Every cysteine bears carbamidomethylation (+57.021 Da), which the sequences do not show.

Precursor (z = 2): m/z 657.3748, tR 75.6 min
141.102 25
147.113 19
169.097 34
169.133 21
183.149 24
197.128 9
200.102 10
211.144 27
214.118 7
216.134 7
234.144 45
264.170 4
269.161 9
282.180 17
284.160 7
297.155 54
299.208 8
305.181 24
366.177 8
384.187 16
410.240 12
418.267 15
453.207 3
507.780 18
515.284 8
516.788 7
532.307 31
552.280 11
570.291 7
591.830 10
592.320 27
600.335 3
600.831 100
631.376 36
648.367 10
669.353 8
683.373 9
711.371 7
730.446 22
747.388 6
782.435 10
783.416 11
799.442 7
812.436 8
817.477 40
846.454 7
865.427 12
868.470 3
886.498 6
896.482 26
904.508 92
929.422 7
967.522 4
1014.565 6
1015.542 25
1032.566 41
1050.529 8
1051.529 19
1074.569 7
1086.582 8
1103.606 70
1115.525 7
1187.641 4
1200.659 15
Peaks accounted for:
147.11	y1 +K
234.14	y2 +S
305.18	y3 +A
418.27	y4 +L
532.31	y5 +N
631.38	y6 +V
730.45	y7 +V
817.48	y8 +S
904.51	y9 +S
1032.57	y10 +Q
516.79	y10 2+
1103.61	y11 +A
1200.66	y12 +P
600.83	y12 2+
211.14	b2 +IP
282.18	b3 +A
410.24	b4 +Q
683.37	b7 +SSV
782.44	b8 +V
896.48	b9 +N
216.13	y2-H2O
515.28	y5-NH3
886.50	y9-H2O
1014.57	y10-H2O
1015.54	y10-NH3
507.78	y10-H2O 2+
1086.58	y11-NH3
591.83	y12-H2O 2+
592.32	y12-NH3 2+
264.17	b3-H2O
183.15	a2
648.37	prec-H2O 2+
141.10	int(PA-CO)
169.10	int(PA)
200.10	int(AQ)
214.12	int(VN)
297.16	int(PAQ)
384.19	int(PAQS)
570.29	int(PAQSSV)
Proposed peptides:
* IPAQSSVVNLASK	99%
Molecular formula: C57H100N16O19; Theoretical neutral mass: 1312.7351 Da; Precursor mass error: -0.0 ppm; Explained intensity: 83%; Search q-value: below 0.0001; Measured neutral mass: 1312.735 Da; Order not shown by the fragments: none

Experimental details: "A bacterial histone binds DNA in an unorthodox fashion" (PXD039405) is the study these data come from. Conditions of this sample: organism: Bdellovibrio bacteriovorus; material: cells; extract: whole cell extract; method: Q Exactive, HCD, 120 min gradient. Digested with trypsin. Fragment ions were generated by HCD.